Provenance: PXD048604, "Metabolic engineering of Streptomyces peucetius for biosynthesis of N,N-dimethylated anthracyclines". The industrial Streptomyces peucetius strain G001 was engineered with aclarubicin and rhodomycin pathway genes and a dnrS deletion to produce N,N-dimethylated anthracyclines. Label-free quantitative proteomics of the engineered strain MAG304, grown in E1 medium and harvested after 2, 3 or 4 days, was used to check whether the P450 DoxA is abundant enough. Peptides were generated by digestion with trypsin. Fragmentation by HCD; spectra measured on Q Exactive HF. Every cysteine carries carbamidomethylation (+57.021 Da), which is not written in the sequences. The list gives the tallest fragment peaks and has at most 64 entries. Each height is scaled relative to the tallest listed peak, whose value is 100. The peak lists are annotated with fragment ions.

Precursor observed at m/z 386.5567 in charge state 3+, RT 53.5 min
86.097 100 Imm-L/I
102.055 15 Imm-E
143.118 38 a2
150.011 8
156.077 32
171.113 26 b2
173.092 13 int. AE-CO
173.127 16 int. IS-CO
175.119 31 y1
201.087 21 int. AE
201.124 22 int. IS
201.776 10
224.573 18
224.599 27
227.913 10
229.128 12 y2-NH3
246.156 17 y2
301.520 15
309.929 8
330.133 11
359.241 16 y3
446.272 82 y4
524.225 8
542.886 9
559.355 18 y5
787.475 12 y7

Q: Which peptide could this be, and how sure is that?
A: GLAEEVISIAR
Estimated confidence: confident, 99%

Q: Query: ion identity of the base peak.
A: What appears at m/z 86.097 is Imm-L/I, namely the immonium ion of leucine or isoleucine.

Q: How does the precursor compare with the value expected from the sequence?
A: We calculate m/z 386.5557, so the error is +2.7 ppm.

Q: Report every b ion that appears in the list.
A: b2.

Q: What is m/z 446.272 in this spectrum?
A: m/z 446.272 is identified as y4, representing the last 4 residues (SIAR), charge 1+.